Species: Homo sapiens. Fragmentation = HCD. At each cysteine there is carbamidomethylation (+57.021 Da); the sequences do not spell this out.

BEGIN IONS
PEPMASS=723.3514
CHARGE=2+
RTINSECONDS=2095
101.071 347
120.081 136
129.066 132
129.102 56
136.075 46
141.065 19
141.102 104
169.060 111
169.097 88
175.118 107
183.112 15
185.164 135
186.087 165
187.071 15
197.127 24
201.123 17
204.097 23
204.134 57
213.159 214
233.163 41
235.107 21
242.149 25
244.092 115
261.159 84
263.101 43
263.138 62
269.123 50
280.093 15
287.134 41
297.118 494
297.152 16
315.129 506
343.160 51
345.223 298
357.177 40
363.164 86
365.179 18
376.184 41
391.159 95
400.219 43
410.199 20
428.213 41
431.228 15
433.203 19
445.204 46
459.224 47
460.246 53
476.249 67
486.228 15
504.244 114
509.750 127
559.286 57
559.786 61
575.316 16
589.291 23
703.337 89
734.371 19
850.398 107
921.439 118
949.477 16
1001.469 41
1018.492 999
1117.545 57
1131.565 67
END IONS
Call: EGQLPAFNEDGLR [0.99]
Modifications: none; Elemental formula: C62H96N18O22; Theoretical neutral mass: 1444.6947 Da; Precursor error: -4.4 ppm; Matched intensity: 69%; Protein: DNA replication complex GINS protein PSF1 (GINS1, Q14691); Position in protein: 18-30; Neutral mass: 1444.688 Da
Assigned peaks:
y1	175.12
y3	345.22
y4	460.25
y5	589.29
y6	703.34
y7	850.40
y8	921.44
y9	1018.49
y9(2+)	509.75
b2	187.07
b3	315.13
b4	428.21
y9-NH3	1001.47
b2-H2O	169.06
b3-H2O	297.12
b4-H2O	410.20
a3	287.13
a4	400.22
int PA-CO	141.10
int PA	169.10
int GQ	186.09
int QL	242.15
int NE	244.09
int FNE	391.16
Imm-Q	101.07
Imm-F	120.08